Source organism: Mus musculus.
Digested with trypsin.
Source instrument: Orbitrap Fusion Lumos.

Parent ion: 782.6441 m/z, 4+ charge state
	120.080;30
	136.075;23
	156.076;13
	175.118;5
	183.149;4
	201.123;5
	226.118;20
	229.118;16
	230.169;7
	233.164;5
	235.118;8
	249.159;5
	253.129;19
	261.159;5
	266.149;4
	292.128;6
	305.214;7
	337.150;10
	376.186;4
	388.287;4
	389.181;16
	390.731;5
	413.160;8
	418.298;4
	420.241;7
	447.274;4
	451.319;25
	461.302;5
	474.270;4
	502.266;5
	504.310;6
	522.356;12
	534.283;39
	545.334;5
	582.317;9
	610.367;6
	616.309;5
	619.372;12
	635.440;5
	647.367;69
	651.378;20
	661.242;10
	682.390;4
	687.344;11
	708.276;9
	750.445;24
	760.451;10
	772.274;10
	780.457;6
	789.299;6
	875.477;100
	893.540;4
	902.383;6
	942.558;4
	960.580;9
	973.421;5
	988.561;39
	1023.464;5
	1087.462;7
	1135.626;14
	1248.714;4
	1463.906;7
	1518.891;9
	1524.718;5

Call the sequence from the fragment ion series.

The precursor is at m/z 782.6441, its charge is 4+, and its neutral mass is 3126.547 Da.

The y series is read from the C-terminus and starts from water plus a proton (19.018):
y1 156.076: +137.058 = H
y2 253.129: +97.053 = P
y3 413.160: +160.031 = C(+57.02)
y5 661.242: +248.082 = a gap (could be M(+15.99) + T, in either order)
y6 789.299: +128.057 = Q
y7 902.383: +113.084 = L/I
y8 973.421: +71.038 = A
y9 1087.462: +114.041 = N
Spacing between the final y ion and MH+: 2040.09 = a gap that this step does not resolve

b ladder from the N-terminus, baseline proton = 1.007:
b1 420.241: +419.234 = D with the terminal +304.21
b2 534.283: +114.042 = N
b3 647.367: +113.084 = L/I
b4 760.451: +113.084 = L/I
b5 875.477: +115.026 = D
b6 988.561: +113.084 = L/I
b7 1135.626: +147.065 = F
b8 1248.714: +113.088 = L/I

Joining the ladders at b 1248.714 and y 1087.462: 792.39 = a gap that this step does not resolve

From these steps alone: [+304.2071]-DNLLDLFL[gap 792.39]NALQ[gap 248.082]C[+57.0215]PH. Any L could be I.

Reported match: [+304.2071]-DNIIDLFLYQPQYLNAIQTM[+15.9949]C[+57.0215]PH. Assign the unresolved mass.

792.39: YQPQYL, 792.381 by calculation
248.082: TM[+15.9949], 248.083 by calculation
Its calculated mass is 3126.548 Da, and the precursor gives 3126.547.

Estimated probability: 99%
Identified fragments: 120.080 = immonium F; 136.075 = immonium Y; 156.076 = y1; 201.123 = internal ID-CO; 226.118 = internal QP; 229.118 = internal ID; 233.164 = internal LF-CO; 235.118 = y2-H2O; 253.129 = y2; 261.159 = internal LF; 292.128 = internal YQ; 305.214 = cleaved tag; 376.186 = internal DLF; 389.181 = internal YQP; 413.160 = y3; 420.241 = b1; 502.266 = internal LYQP; 534.283 = b2; 616.309 = internal PQYLN; 619.372 = a3; 647.367 = b3; 661.242 = y5; 687.344 = internal PQYLNA; 760.451 = b4; 772.274 = y6-NH3; 789.299 = y6; 875.477 = b5; 902.383 = y7; 973.421 = y8; 988.561 = b6; 1023.464 = y9-CH4SO; 1087.462 = y9; 1135.626 = b7; 1248.714 = b8; 1524.718 = y13-CH4SO